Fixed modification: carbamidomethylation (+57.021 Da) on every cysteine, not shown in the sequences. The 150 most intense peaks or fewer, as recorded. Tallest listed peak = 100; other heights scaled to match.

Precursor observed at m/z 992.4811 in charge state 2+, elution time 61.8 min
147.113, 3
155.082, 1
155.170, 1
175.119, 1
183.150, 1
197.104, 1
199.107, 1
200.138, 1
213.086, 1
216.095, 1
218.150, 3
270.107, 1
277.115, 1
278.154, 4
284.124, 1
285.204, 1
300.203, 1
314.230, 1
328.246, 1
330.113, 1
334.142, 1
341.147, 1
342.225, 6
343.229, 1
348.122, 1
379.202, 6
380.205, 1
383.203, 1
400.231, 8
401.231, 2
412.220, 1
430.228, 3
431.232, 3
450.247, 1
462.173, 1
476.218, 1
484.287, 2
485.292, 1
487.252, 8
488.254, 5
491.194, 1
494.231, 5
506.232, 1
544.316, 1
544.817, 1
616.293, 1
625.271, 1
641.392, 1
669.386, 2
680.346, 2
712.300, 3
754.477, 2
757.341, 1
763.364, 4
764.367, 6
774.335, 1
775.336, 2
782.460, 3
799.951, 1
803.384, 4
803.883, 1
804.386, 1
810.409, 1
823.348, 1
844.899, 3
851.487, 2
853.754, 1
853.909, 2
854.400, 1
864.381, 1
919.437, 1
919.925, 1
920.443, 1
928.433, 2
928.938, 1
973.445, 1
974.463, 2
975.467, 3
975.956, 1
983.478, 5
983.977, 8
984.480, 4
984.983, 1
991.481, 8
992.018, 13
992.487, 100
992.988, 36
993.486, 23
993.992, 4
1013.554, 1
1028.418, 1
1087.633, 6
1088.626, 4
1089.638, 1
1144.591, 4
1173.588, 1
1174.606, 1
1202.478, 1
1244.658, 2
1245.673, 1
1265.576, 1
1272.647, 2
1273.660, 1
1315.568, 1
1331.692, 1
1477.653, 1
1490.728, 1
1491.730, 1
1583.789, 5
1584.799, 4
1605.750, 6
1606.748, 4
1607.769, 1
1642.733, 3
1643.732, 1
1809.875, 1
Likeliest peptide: KGRPMVISSGMQSMDTMK (confidence 99%)
Modified residues: none; Elemental formula: C80H142N24O26S4; Precursor mass error: +3.4 ppm; From protein: N-acetylneuraminate-9-phosphate synthase (NANS, Q9NR45); Taxon: Homo sapiens
Peaks accounted for: 147.113 y1, 278.154 y2, 314.230 a3, 330.113 internal MDT-H2O, 342.225 b3, 343.229 b3 M+1, 348.122 internal MDT, 379.202 y3, 380.205 y3 M+1, 431.232 internal MVIS, 476.218 y4-H2O, 494.231 y4, 625.271 y5, 641.392 a6, 669.386 b6, 680.346 b13 2+, 712.300 y6, 754.477 a7, 782.460 b7, 803.384 b15 2+, 803.883 b15 2+ M+1, 804.386 b15 2+ M+2, 823.348 y7-NH3, 844.899 b16-H2O 2+, 851.487 b8-H2O, 853.909 b16 2+, 919.437 b17 2+, 919.925 y17-NH3 2+, 928.433 y17 2+, 928.938 y17 2+ M+1, 983.478 precursor-H2O 2+, 983.977 precursor-NH3 2+, 984.480 precursor-NH3 2+ M+1, 984.983 precursor-NH3 2+ M+2, 1013.554 b10, 1028.418 y9, 1144.591 b11, 1202.478 y11, 1244.658 a12, 1272.647 b12, 1273.660 b12 M+1, 1315.568 y12, 1490.728 b14, 1491.730 b14 M+1, 1605.750 b15, 1606.748 b15 M+1, 1642.733 y15, 1643.732 y15 M+1

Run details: The sample was prepared from Homo sapiens. Recorded for this sample: material: colon mucosa biopsy; clinical group: rheumatoid arthritis, gastrointestinal healthy; method: label-free LC-MS/MS, Q Exactive Plus, positive DDA. Digestion protease: trypsin. Spectra were acquired by HCD fragmentation.